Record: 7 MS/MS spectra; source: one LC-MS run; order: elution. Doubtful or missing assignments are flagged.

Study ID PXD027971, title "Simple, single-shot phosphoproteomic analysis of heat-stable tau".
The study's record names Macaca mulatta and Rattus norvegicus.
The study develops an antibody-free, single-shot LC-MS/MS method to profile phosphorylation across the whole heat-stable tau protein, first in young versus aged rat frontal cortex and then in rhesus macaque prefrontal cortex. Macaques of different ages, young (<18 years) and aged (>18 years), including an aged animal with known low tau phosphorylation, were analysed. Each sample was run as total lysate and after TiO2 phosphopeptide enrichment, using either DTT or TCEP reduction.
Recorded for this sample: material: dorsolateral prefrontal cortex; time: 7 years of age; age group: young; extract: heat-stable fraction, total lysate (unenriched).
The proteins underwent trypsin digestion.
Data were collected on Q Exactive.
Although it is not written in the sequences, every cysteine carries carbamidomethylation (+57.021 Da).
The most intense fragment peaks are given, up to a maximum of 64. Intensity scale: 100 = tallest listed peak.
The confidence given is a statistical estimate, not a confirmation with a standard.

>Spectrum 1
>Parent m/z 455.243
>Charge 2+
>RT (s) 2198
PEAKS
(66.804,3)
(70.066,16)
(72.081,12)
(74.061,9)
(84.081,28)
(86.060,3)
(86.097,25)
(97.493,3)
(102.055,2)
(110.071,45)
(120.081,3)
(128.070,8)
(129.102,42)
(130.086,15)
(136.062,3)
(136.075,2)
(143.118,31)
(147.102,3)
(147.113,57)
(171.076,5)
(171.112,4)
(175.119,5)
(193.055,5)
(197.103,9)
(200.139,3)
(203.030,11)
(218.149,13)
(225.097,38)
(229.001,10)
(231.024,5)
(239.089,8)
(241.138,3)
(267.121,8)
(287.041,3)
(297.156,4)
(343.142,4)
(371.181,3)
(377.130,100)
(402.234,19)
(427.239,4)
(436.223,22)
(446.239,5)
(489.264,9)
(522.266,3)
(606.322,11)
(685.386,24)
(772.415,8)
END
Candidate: HSPVSPSAK
Confidence: high, 99%
Could also be: none in contention
Mods: none
Matched intensity: 52%
Fragment assignments:
m/z 147.113: y1
m/z 218.149: y2
m/z 402.234: y4
m/z 489.264: y5
m/z 685.386: y7
m/z 772.415: y8
m/z 225.097: b2
m/z 129.102: y1-H2O
m/z 130.086: y1-NH3
m/z 200.139: y2-H2O
m/z 197.103: a2
m/z 446.239: prec-H2O++
m/z 70.066: immonium P
m/z 72.081: immonium V
m/z 84.081: immonium K-NH3
m/z 110.071: immonium H

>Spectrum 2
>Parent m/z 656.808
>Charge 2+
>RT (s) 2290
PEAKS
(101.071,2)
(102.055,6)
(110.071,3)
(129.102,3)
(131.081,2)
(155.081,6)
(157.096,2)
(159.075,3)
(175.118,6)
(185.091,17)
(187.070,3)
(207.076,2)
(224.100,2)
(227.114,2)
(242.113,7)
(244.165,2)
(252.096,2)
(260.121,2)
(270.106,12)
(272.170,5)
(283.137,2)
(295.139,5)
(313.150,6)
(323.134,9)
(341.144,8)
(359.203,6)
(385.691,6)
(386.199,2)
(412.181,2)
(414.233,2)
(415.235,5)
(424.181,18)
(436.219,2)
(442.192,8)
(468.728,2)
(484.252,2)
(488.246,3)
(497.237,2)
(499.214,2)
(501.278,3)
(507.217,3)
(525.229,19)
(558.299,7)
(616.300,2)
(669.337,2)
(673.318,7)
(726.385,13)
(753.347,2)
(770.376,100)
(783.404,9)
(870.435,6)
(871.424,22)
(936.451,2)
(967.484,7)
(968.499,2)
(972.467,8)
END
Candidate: (pyro)-QASATTPGQESPR
Confidence: high, 99%
Could also be: none in contention
Mods: cyclisation to pyroglutamate on the N-terminus
Matched intensity: 77%
Taxon: Macaca mulatta
Fragment assignments:
m/z 175.118: y1
m/z 272.170: y2
m/z 359.203: y3
m/z 488.246: y4
m/z 616.300: y5
m/z 673.318: y6
m/z 770.376: y7
m/z 385.691: y7++
m/z 871.424: y8
m/z 436.219: y8++
m/z 972.467: y9
m/z 270.106: b3
m/z 341.144: b4
m/z 442.192: b5
m/z 753.347: y7-NH3
m/z 252.096: b3-H2O
m/z 323.134: b4-H2O
m/z 424.181: b5-H2O
m/z 525.229: b6-H2O
m/z 155.081: a2
m/z 242.113: a3
m/z 313.150: a4
m/z 131.081: int AS-CO
m/z 157.096: int SP-CO
m/z 159.075: int AS
m/z 185.091: int SP
m/z 260.121: int SAT
m/z 283.137: int PGQ
m/z 412.181: int PGQE
m/z 499.214: int PGQES
m/z 101.071: immonium Q
m/z 102.055: immonium E

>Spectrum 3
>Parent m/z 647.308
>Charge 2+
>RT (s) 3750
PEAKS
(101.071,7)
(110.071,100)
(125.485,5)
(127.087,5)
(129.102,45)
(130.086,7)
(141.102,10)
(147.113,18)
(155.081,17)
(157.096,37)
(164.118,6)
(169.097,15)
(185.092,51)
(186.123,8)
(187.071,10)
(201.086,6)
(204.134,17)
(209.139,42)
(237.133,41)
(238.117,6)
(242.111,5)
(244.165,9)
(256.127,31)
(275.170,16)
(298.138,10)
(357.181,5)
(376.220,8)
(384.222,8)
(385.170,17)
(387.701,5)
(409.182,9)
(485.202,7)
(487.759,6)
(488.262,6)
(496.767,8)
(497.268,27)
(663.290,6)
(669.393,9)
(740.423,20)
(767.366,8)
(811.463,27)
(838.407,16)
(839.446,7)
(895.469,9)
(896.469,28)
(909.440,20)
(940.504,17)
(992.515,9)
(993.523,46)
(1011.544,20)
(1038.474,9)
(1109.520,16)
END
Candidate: SPAEAATALAS(ph)PK
Confidence: fairly high, 95%
Could also be: SPAEAAT(ph)ALASPK (very low, 5%)
Mods: phosphorylation on S11
Matched intensity: 45%
Taxon: Macaca mulatta
Fragment assignments (top candidate):
m/z 147.113: y1
m/z 244.165: y2
m/z 767.366: y7
m/z 838.407: y8
m/z 909.440: y9
m/z 1038.474: y10
m/z 1109.520: y11
m/z 185.092: b2
m/z 256.127: b3
m/z 385.170: b4
m/z 129.102: y1-H2O
m/z 130.086: y1-NH3
m/z 384.222: y4-H3PO4
m/z 669.393: y7-H3PO4
m/z 740.423: y8-H3PO4
m/z 811.463: y9-H3PO4
m/z 940.504: y10-H3PO4
m/z 1011.544: y11-H3PO4
m/z 238.117: b3-H2O
m/z 157.096: a2
m/z 298.138: int PAE

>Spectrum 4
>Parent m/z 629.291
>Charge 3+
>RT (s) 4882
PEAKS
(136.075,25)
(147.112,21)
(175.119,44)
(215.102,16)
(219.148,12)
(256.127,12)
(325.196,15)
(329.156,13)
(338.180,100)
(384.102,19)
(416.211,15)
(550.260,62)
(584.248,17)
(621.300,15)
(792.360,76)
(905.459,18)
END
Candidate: VDSAATSGYEIGNAPDYR
Confidence: fairly high, 90%
Could also be: none in contention
Mods: none
Matched intensity: 71%
Fragment assignments:
m/z 175.119: y1
m/z 338.180: y2
m/z 550.260: y4
m/z 621.300: y5
m/z 792.360: y7
m/z 215.102: b2
m/z 136.075: immonium Y

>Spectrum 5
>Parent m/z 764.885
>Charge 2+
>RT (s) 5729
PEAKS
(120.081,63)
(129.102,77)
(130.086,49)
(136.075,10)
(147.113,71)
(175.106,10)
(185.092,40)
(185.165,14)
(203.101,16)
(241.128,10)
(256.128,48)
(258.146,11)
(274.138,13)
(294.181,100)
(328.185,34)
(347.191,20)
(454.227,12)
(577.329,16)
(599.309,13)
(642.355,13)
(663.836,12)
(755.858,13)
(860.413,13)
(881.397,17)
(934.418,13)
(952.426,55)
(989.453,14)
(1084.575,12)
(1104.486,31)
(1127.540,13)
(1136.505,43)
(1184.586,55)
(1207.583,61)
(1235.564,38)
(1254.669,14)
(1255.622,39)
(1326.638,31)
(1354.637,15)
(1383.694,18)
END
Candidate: no reliable match

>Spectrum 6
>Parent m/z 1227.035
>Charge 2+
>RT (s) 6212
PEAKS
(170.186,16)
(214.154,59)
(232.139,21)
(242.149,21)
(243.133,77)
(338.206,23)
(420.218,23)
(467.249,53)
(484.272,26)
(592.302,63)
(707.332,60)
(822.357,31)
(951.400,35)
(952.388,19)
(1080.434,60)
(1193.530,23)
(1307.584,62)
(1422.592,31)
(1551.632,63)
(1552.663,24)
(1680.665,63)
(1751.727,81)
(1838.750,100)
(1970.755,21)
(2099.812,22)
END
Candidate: QILEMSAEEDNLEEDDTATSGR
Confidence: high, 99%
Could also be: none in contention
Mods: none
Matched intensity: 91%
Fragment assignments:
m/z 232.139: y2
m/z 420.218: y4
m/z 592.302: y6
m/z 707.332: y7
m/z 822.357: y8
m/z 951.400: y9
m/z 1080.434: y10
m/z 1193.530: y11
m/z 1307.584: y12
m/z 1422.592: y13
m/z 1551.632: y14
m/z 1680.665: y15
m/z 1751.727: y16
m/z 1838.750: y17
m/z 242.149: b2
m/z 484.272: b4
m/z 338.206: b3-NH3
m/z 467.249: b4-NH3
m/z 214.154: a2
m/z 243.133: int LE

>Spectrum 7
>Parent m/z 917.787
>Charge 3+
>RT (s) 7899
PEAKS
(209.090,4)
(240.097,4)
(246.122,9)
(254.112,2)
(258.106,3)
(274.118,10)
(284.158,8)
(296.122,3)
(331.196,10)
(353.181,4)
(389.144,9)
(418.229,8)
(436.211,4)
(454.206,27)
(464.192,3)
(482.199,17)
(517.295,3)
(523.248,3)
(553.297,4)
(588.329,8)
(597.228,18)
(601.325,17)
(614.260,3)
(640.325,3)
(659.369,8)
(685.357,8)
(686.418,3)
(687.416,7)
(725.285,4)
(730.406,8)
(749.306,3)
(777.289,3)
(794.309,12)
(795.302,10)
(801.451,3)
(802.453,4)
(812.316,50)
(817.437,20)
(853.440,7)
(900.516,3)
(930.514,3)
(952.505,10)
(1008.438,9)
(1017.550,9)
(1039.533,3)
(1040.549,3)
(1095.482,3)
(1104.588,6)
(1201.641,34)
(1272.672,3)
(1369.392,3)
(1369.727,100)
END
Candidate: (pyro)-QPSWDQSPVSSTVPAPSSLSAAAVSPSK
Confidence: high, 99%
Could also be: none in contention
Mods: cyclisation to pyroglutamate on the N-terminus
Matched intensity: 84%
Taxon: Macaca mulatta
Fragment assignments:
m/z 331.196: y3
m/z 418.229: y4
m/z 517.295: y5
m/z 588.329: y6
m/z 659.369: y7
m/z 730.406: y8
m/z 817.437: y9
m/z 930.514: y10
m/z 1017.550: y11
m/z 1104.588: y12
m/z 1201.641: y13
m/z 601.325: y13++
m/z 1272.672: y14
m/z 1369.727: y15
m/z 685.357: y15++
m/z 209.090: b2
m/z 296.122: b3
m/z 482.199: b4
m/z 597.228: b5
m/z 725.285: b6
m/z 812.316: b7
m/z 1008.438: b9
m/z 1095.482: b10
m/z 464.192: b4-H2O
m/z 794.309: b7-H2O
m/z 454.206: a4
m/z 246.122: int SW-CO
m/z 274.118: int SW
m/z 284.158: int SPV
m/z 353.181: int PAPS
m/z 389.144: int SWD
m/z 553.297: int PAPSSL